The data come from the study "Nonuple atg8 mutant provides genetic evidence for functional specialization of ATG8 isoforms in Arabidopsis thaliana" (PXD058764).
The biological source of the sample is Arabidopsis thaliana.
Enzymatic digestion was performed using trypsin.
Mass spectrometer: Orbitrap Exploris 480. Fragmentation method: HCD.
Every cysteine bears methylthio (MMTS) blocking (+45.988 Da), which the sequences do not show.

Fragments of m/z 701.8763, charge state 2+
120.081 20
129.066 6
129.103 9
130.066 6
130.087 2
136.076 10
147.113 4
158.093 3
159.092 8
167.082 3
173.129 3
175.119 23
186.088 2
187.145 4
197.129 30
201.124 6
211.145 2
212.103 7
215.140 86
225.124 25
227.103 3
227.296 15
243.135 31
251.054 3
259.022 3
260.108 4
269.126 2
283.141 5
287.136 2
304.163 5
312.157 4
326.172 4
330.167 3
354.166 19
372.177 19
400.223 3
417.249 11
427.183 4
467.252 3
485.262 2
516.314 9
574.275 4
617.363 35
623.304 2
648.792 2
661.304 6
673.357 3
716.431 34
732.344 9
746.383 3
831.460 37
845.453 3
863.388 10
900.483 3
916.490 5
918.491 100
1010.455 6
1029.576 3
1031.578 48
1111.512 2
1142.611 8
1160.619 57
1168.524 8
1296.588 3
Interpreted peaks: {"175.12": "y1 +R", "304.16": "y2 +E", "417.25": "y3 +L", "516.31": "y4 +V", "617.36": "y5 +T", "716.43": "y6 +V", "831.46": "y7 +D", "918.49": "y8 +S", "1031.58": "y9 +L", "1160.62": "y10 +E", "243.14": "b2 +EI", "372.18": "b3 +E", "485.26": "b4 +L", "158.09": "y1-NH3", "287.14": "y2-NH3", "400.22": "y3-NH3", "900.48": "y8-H2O", "1142.61": "y10-H2O", "225.12": "b2-H2O", "354.17": "b3-H2O", "467.25": "b4-H2O", "215.14": "a2", "173.13": "int LS-CO", "201.12": "int LS", "312.16": "int ELS-H2O", "330.17": "int ELS"}
Possible identities: {"EIELSDVTVLER": "99%"}
Mods: none | Theoretical neutral mass: 1401.7351 Da | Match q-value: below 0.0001 | Observed mass: 1401.738 Da | Residues the ladder does not order: E1-I2